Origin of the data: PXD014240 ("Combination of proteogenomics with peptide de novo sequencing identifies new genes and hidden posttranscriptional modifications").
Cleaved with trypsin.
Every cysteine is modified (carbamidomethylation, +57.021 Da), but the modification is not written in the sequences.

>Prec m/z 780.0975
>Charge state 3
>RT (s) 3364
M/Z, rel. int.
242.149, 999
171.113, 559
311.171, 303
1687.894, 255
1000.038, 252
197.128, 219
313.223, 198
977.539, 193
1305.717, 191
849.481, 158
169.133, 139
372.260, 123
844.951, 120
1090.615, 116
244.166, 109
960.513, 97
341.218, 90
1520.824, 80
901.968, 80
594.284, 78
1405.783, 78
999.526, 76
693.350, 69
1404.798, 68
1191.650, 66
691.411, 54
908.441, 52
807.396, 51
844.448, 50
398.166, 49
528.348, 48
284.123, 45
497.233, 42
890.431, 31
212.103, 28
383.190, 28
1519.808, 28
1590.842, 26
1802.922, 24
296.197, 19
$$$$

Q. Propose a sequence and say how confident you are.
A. AVAVPVNPADVNTIQGTYGVKPK (confidence 0.99)

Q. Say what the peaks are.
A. 242.149 = b3; 171.113 = b2; 311.171 = internal PVN; 1687.894 = y16; 197.128 = internal VP; 313.223 = a4; 977.539 = y9; 1305.717 = y12; 849.481 = y8; 169.133 = internal VP-CO; 372.260 = y3; 1090.615 = y10; 244.166 = y2; 960.513 = y9-NH3; 341.218 = b4; 594.284 = internal PVNPAD; 999.526 = y19(2+); 691.411 = y6; 844.448 = y16(2+); 398.166 = internal NPAD; 528.348 = y5; 284.123 = internal PAD; 497.233 = internal PADVN; 212.103 = internal NP; 383.190 = internal PADV; 1519.808 = y14; 1590.842 = y15; 296.197 = internal VPV